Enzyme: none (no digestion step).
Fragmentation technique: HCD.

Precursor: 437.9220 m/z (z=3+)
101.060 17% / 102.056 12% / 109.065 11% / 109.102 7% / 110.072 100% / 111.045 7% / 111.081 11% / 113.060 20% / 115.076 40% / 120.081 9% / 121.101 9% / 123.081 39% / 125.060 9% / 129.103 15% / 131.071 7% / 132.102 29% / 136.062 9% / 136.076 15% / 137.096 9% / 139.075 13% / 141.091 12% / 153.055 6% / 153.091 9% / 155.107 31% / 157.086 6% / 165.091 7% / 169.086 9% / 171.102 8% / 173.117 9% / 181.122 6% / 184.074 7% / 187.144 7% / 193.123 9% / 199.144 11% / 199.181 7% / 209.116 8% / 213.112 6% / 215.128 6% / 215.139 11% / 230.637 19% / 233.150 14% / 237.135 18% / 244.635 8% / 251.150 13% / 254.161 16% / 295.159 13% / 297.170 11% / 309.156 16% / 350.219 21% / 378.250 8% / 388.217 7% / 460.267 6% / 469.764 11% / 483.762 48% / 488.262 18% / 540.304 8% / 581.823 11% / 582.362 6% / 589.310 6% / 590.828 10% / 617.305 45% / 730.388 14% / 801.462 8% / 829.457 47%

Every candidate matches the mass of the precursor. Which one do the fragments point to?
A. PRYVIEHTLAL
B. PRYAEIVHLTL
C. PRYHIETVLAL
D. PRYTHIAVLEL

Answer: B (PRYAEIVHLTL). Count the b and y ions that match: 4 for A, 14 for B, 4 for C and 5 for D.

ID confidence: near certain, 99%
Annotation:
- y1, 132.102
- y2, 233.150
- y5, 582.362
- b2, 254.161
- b3++, 209.116
- b4, 488.262
- b4++, 244.635
- b5, 617.305
- b5++, 309.156
- b6, 730.388
- b7, 829.457
- b8++, 483.762
- b9++, 540.304
- b10++, 590.828
- y2-H2O, 215.139
- b2-NH3, 237.135
- b10-H2O++, 581.823
- a4, 460.267
- a5, 589.310
- a7, 801.462
- internal-HL, 251.150
- internal-IVH, 350.219
- imm. E, 102.056
- imm. H, 110.072
- imm. Y, 136.076